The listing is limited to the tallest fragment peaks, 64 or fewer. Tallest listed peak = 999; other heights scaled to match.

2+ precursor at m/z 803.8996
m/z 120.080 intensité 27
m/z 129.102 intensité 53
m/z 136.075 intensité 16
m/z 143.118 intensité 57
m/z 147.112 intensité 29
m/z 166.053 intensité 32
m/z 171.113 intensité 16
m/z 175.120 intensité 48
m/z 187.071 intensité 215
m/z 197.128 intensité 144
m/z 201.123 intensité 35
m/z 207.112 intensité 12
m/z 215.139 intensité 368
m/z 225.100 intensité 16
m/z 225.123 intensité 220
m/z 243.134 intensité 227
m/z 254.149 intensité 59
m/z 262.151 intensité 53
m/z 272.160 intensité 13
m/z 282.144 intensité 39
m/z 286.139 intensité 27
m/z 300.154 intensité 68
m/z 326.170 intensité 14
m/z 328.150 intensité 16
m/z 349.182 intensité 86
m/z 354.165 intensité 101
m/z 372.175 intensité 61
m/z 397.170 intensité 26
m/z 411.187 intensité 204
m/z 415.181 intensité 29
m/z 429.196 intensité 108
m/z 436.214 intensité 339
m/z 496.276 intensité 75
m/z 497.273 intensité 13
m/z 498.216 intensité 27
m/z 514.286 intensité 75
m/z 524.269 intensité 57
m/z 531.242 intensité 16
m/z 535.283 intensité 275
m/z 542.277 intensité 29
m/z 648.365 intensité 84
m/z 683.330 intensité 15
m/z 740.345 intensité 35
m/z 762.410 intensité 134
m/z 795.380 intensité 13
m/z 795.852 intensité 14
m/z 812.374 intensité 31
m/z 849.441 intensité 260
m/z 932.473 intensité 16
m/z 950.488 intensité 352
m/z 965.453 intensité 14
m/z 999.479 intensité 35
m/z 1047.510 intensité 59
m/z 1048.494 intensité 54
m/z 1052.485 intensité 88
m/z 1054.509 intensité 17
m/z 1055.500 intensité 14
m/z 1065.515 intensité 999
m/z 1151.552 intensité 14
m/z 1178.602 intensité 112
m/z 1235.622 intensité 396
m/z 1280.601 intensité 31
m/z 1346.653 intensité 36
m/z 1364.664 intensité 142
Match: ELEGIDTSNIVSSSR [99%]
Chemical formula: C65H111N19O28
Calculated mass: 1605.7846 Da
Precursor mass error: +0.0 ppm
Explained intensity: 86%
Residues the ladder does not order: E1-L2
Assigned peaks: int. GI-CO 143.118 | int. GI 171.113 | y1 175.120 | int. EG 187.071 | a2 215.139 | b2-H2O 225.123 | b2 243.134 | y2 262.151 | int. LEG-H2O 282.144 | int. GID 286.139 | int. LEG 300.154 | y3 349.182 | b3-H2O 354.165 | b3 372.175 | b4-H2O 411.187 | int. EGID 415.181 | b4 429.196 | y4 436.214 | a5 514.286 | b5-H2O 524.269 | y5 535.283 | b5 542.277 | y6 648.365 | b7-H2O 740.345 | y7 762.410 | p-NH3++ 795.380 | y8 849.441 | y9-H2O 932.473 | y9 950.488 | y10-H2O 1047.510 | y10-NH3 1048.494 | b10-H2O 1054.509 | y10 1065.515 | y11 1178.602 | y12 1235.622 | y13-H2O 1346.653 | y13 1364.664

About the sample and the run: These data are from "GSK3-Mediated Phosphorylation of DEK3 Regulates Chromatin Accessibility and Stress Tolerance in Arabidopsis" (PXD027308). Organism(s): Arabidopsis thaliana. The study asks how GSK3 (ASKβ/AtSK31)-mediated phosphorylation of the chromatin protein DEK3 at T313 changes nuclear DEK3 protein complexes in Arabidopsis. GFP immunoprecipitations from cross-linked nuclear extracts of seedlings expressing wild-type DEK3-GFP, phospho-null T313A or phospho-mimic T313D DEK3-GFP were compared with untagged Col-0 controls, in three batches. Sample conditions: material: seedling nuclei; time: 10 days old; genotype: DEK3 T313A-GFP (phospho-null); treatment: GFP immunoprecipitation; extract: anti-GFP pull-down of cross-linked nuclear extract. The digest was prepared with trypsin. Spectra were acquired by HCD fragmentation; the instrument was Q Exactive.